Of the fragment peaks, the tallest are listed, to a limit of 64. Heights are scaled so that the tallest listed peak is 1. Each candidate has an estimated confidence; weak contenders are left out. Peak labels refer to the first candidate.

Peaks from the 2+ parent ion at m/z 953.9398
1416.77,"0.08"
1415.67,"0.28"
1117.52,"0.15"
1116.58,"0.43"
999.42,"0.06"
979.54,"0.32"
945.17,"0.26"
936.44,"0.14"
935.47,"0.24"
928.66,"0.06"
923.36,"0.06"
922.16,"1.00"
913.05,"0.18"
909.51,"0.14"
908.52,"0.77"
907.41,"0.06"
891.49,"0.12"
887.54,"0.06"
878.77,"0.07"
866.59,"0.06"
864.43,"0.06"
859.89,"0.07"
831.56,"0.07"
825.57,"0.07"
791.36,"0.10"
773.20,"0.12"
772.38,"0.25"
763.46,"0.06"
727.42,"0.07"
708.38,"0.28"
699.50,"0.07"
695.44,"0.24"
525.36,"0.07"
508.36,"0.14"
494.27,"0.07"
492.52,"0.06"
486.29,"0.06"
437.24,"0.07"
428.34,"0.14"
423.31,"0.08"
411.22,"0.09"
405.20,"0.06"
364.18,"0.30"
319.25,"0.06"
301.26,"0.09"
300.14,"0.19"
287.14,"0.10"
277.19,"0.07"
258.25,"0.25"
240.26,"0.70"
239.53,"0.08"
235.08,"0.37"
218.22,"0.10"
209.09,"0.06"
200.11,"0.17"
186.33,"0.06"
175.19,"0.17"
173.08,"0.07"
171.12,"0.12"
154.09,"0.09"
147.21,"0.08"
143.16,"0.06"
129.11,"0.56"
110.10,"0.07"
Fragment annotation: 175.19 is y1 | 423.31 is y3 | 494.27 is y4 | 908.52 is y7 | 979.54 is y8 | 1116.58 is y9 | 1415.67 is y12 | 708.38 is y12²⁺ | 772.38 is y13²⁺ | 235.08 is b2 | 364.18 is b3 | 791.36 is b7 | 999.42 is b9 | 405.20 is y3-H2O | 695.44 is y5-NH3 | 891.49 is y7-NH3 | 699.50 is y12-H2O²⁺ | 945.17 is precursor-H2O²⁺ | 110.10 is Imm-H | 909.51 is y7 13C | 1117.52 is y9 13C | 1416.77 is y12 13C
What it could be: {"SM[Oxidation]EKPSDHAPVW[Dioxidation]ATFR": 0.85, "something else": 0.15}
Calculated monoisotopic mass: 1905.8679 Da
Explained intensity: 44%
Bonds covered: 9 of 15
Neutral mass: 1905.865 Da
Order not shown by the fragments: S1-M2, P5-D7, P10-W12, T14-F15

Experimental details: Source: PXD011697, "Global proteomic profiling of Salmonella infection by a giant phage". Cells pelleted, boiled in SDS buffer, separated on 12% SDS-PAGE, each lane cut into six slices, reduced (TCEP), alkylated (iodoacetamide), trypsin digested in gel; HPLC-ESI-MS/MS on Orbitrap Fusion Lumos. Conditions of this sample: organism: Salmonella enterica serovar Typhimurium; material: cells; medium: M9CA medium with glucose. Digested with trypsin. The data come from Orbitrap Fusion Lumos. Fragment tolerance: 0.5 m/z.